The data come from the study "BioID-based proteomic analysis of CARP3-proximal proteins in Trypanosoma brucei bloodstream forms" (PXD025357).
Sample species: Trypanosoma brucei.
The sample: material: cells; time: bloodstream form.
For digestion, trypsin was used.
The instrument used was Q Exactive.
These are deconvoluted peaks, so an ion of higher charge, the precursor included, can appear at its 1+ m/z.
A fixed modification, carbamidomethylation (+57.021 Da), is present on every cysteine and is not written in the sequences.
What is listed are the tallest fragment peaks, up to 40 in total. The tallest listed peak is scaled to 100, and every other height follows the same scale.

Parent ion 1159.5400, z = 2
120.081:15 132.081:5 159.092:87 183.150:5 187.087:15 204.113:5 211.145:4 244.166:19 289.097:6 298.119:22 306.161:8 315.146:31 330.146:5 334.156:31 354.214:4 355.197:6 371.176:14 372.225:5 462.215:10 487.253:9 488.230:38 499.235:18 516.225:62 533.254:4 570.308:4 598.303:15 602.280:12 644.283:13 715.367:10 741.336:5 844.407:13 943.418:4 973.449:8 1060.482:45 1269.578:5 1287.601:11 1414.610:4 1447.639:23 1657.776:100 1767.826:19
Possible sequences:
1. QAFWQPLCQVSEELDDQPK [secure]
Modified residues: only the fixed ones
Chemical formula: C102H152N26O34S
Share of listed intensity explained: 86%
Protein match: Variant surface glycoprotein MITAT 1.2 (P26332)
Position in protein: 34-52
Stretches of unproven order: Q1-W4, P6-L7, Q9-V10, P18-K19
Peak annotations: 120.081 [imm. F], 159.092 [imm. W], 183.150 [internal-PL-CO], 211.145 [internal-PL], 244.166 [y2], 289.097 [internal-CQ], 306.161 [internal-FW-CO], 315.146 [internal-WQ], 330.146 [b3-NH3], 334.156 [internal-FW], 354.214 [y3-H2O], 355.197 [y3-NH3], 371.176 [internal-PLC], 372.225 [y3], 462.215 [internal-FWQ], 487.253 [y4], 499.235 [internal-QPLC], 516.225 [b4-NH3], 533.254 [b4], 598.303 [internal-PLCQV], 602.280 [y5], 644.283 [b5-NH3], 715.367 [y6], 741.336 [b6-NH3], 844.407 [y7], 973.449 [y8], 1060.482 [y9], 1287.601 [y11], 1447.639 [y12], 1657.776 [y14], 1767.826 [y15-H2O]